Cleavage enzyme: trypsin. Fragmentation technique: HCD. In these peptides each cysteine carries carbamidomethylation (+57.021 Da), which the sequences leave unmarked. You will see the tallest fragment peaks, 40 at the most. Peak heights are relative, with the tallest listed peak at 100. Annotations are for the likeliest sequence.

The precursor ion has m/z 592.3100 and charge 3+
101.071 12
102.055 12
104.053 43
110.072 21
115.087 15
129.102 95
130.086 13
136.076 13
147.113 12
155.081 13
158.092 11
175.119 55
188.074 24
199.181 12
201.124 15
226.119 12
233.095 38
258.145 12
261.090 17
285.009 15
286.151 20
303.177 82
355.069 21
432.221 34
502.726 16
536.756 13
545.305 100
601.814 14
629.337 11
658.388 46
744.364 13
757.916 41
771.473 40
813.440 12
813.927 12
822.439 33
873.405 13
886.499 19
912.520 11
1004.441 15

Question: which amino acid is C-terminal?
Residue: arginine (R).

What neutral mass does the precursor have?
The expression (m/z − 1.00728) × 3 evaluates to 1773.908 Da.

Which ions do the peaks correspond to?
175.119 y1; 303.177 y2; 432.221 y3; 545.305 y4; 658.388 y5; 771.473 y6; 886.499 y7; 757.916 y12 2+; 822.439 y13 2+; 261.090 b2; 1004.441 b8; 502.726 b8 2+; 158.092 y1-NH3; 286.151 y2-NH3; 813.440 y13-H2O 2+; 813.927 y13-NH3 2+; 233.095 a2; 101.071 imm. Q; 102.055 imm. E; 104.053 imm. M

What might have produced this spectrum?
MENERTKDLIIEQR
Estimated confidence: high
Alternatives: nothing close

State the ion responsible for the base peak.
Ion y4 is the peak at m/z 545.305: the last 4 residues (IEQR), charge 1+.

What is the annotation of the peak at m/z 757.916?
Assignment for m/z 757.916: y12 2+, i.e. the last 12 residues (NERTKDLIIEQR), charge 2+.

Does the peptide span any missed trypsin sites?
2 left uncut: after R5 and K7.

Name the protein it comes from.
Vigilin (HDLBP, Q00341), residues 504 to 517.